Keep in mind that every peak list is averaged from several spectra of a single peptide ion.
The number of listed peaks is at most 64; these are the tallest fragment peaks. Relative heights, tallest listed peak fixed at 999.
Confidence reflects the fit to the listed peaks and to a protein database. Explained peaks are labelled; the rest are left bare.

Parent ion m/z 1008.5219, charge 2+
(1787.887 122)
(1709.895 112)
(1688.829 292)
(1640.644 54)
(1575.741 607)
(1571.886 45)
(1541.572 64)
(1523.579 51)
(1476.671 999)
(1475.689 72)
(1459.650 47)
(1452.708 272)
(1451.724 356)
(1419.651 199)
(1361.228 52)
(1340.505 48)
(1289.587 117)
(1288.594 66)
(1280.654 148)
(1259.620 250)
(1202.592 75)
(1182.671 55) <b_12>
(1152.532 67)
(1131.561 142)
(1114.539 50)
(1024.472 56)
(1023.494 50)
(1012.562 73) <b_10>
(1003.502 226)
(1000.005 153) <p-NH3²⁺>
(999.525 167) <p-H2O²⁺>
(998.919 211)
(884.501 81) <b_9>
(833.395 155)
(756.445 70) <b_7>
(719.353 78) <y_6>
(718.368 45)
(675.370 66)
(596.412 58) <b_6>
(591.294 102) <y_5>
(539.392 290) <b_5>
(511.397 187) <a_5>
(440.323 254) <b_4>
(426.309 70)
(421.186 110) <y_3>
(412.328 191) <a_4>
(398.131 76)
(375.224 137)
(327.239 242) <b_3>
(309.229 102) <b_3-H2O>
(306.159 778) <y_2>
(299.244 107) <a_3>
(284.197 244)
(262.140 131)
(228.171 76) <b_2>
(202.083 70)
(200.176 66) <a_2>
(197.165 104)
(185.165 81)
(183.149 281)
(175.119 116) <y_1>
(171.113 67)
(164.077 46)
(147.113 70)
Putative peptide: KVVIVGC[Carbamidomethyl]GAQGLN[Deamidated]QGLN[Deamidated]MR (0.90); KVVIVGC[Carbamidomethyl]GAQ[Deamidated]GLNQGLN[Deamidated]MR (0.10)
Localization is not certain.
Modifications: carbamidomethylation on C7, deamidation on N13 and deamidation on N17; Chemical formula: C84H146N26O27S2; Explained intensity: 34%; Protein: Ketol-acid reductoisomerase (NADP(+)) (ilvC, P05793); Species: Escherichia coli; Order not fixed by the main ion series: K1-V2, G8-A9, G11-L12, G15-L16

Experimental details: The sample was prepared from Escherichia coli. Fragmentation method: HCD.